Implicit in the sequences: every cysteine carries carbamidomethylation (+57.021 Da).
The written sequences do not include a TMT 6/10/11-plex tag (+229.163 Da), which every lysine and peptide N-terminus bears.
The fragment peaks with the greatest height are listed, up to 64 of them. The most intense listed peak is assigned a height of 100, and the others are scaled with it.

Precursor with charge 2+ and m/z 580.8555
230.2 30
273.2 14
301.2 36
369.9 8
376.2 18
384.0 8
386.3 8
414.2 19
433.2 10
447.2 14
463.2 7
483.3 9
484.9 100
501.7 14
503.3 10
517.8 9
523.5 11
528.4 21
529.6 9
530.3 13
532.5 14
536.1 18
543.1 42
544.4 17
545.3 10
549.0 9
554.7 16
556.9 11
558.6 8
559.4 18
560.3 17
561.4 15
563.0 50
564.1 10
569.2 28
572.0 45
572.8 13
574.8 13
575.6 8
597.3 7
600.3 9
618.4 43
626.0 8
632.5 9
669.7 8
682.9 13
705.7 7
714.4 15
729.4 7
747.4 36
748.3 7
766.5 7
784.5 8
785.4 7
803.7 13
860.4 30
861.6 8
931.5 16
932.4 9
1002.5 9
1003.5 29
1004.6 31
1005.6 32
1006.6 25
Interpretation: ALEGNAK, 99%
Molecular formula: C45[13C]8H91N11[15N]2O15
Mass error: -0.2 ppm
Share of listed intensity explained: 27%
Backbone bonds with an ion: 6 of 6
Taxon: Homo sapiens
Order not shown by the fragments: none
Annotation:
230.2 30 n/a
273.2 14 a1
301.2 36 b1
369.9 8 n/a
376.2 18 y1
384.0 8 n/a
386.3 8 a2
414.2 19 b2
433.2 10 n/a
447.2 14 y2
463.2 7 n/a
483.3 9 n/a
484.9 100 n/a
501.7 14 n/a
503.3 10 n/a
517.8 9 n/a
523.5 11 n/a
528.4 21 n/a
529.6 9 n/a
530.3 13 n/a
532.5 14 n/a
536.1 18 n/a
543.1 42 n/a
544.4 17 n/a
545.3 10 n/a
549.0 9 n/a
554.7 16 n/a
556.9 11 n/a
558.6 8 n/a
559.4 18 n/a
560.3 17 n/a
561.4 15 n/a
563.0 50 n/a
564.1 10 n/a
569.2 28 n/a
572.0 45 precursor-H2O(2+)
572.8 13 n/a
574.8 13 n/a
575.6 8 n/a
597.3 7 n/a
600.3 9 b4
618.4 43 y4
626.0 8 n/a
632.5 9 n/a
669.7 8 n/a
682.9 13 n/a
705.7 7 n/a
714.4 15 b5
729.4 7 y5-H2O
747.4 36 y5
748.3 7 y5 isotope
766.5 7 n/a
784.5 8 n/a
785.4 7 n/a
803.7 13 n/a
860.4 30 y6
861.6 8 y6 isotope
931.5 16 n/a
932.4 9 n/a
1002.5 9 n/a
1003.5 29 n/a
1004.6 31 n/a
1005.6 32 n/a
1006.6 25 n/a

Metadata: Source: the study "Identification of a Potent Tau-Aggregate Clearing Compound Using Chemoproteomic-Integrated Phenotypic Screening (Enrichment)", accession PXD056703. The sample originates from Homo sapiens. Chemoproteomic target identification for a tau-aggregate clearing compound: SH-SY5Y cells were treated with photoaffinity/alkyne probe compounds with or without excess competitor compound, and probe-labelled proteins were enriched and quantified by TMT multiplexing. The study aims to find the protein targets (e.g. ER thioredoxin-domain proteins) that mediate tau aggregate clearance. Sample conditions: strain: SH-SY5Y; material: cell lysate; extract: streptavidin enrichment of probe-labelled proteins. The protein sample was treated with trypsin for digestion. Spectra from Orbitrap Fusion Lumos, fragmentation method CID. Fragment masses are of low resolution, good to about 0.5 m/z.